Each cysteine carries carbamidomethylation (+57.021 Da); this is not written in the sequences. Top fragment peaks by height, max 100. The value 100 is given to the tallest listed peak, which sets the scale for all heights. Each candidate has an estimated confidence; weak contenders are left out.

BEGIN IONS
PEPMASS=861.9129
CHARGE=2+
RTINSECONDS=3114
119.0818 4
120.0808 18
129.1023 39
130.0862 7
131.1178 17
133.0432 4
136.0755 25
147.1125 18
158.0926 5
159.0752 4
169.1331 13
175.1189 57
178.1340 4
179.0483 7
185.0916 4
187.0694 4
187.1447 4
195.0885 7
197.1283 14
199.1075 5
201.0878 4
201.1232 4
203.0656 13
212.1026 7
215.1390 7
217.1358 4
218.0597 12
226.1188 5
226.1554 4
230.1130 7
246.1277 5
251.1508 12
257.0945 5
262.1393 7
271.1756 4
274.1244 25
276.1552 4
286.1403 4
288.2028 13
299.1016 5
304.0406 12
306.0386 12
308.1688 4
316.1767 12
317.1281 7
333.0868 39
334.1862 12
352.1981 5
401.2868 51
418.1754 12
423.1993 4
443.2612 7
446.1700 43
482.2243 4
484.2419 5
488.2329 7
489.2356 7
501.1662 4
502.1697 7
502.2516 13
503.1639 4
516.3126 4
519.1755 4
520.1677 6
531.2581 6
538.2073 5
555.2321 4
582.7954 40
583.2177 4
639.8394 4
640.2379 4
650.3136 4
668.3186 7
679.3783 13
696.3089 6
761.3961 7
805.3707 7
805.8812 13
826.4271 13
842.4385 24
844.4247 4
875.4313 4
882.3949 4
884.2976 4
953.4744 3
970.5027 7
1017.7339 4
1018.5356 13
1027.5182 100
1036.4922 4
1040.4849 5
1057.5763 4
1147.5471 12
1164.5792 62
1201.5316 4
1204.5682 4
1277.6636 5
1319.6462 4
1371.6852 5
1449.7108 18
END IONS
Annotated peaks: 175.12: y1+, 288.20: y2+, 401.29: y3+, 516.31: y4+, 679.38: y5+, 842.44: y6+, 970.50: y7+, 1027.52: y8+, 1164.58: y9+, 582.80: y9++, 1277.66: y10+, 1449.71: y12+, 805.37: y13++, 274.12: b2+, 446.17: b4+, 696.31: b6+, 158.09: y1-NH3+, 271.18: y2-NH3+, 953.47: y7-NH3+, 1147.55: y9-NH3+, 246.13: a2+, 418.18: a4+, 668.32: a6+, 195.09: internal HG, 218.06: internal CG, 251.15: internal IH, 286.14: internal GDI, 308.17: internal IHG, 333.09: internal CGD, 423.20: internal GDIH, 133.04: imm. C(cam), 136.08: imm. Y
Call: ICGDIHGQYYDLLR - 90%
Formula: C76H115N21O23S
Monoisotopic mass: 1721.8195 Da
Intensity explained: 56%
Measured neutral mass: 1721.811 Da
Residues the ladder does not order: G3-D4

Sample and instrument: The sample analysed here came from Homo sapiens. Protein digestion was performed with trypsin. Setup: Q Exactive, HCD.